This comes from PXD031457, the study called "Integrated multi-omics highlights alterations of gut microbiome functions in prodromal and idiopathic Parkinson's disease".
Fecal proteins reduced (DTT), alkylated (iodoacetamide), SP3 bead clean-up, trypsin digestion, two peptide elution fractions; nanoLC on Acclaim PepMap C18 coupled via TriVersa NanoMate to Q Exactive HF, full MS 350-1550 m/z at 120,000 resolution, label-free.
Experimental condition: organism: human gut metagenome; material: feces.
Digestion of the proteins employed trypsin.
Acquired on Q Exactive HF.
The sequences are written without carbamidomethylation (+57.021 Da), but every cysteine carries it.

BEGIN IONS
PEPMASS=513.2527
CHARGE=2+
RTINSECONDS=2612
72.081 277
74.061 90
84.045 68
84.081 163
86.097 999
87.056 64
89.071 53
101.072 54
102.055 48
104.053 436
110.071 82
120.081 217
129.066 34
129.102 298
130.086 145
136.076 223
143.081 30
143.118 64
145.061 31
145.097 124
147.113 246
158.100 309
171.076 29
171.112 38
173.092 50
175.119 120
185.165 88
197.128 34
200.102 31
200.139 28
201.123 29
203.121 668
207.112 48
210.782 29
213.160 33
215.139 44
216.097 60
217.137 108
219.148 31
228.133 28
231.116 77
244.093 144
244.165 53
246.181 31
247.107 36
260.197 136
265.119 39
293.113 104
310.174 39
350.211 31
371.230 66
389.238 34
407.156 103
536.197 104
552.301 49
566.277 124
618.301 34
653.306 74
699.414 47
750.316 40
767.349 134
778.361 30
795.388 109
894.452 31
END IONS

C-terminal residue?
Lysine, i.e. K.

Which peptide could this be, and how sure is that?
MVNEYEIK [very high, 99%]

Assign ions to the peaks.
y1+	147.11
y2+	260.20
y3+	389.24
y4+	552.30
y6+	795.39
y7+	894.45
b2+	231.12
y1-H2O+	129.10
y1-NH3+	130.09
y3-H2O+	371.23
y6-NH3+	778.36
a2+	203.12
internal NE-CO	216.10
internal NE	244.09
internal EY-CO	265.12
internal EY	293.11
internal NEY	407.16
internal NEYE	536.20
imm(V)	72.08
imm(E-H2O)	84.05
imm(K-NH3)	84.08
imm(L/I)	86.10
imm(N)	87.06
imm(E)	102.06
imm(M)	104.05
imm(Y)	136.08

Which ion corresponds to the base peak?
Peak m/z 86.097 -> imm(L/I): the immonium ion of leucine or isoleucine.

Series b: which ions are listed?
b2.

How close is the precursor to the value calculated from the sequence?
The calculated m/z comes out at 513.2522, for an error of +0.9 ppm.

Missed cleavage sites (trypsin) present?
None were missed.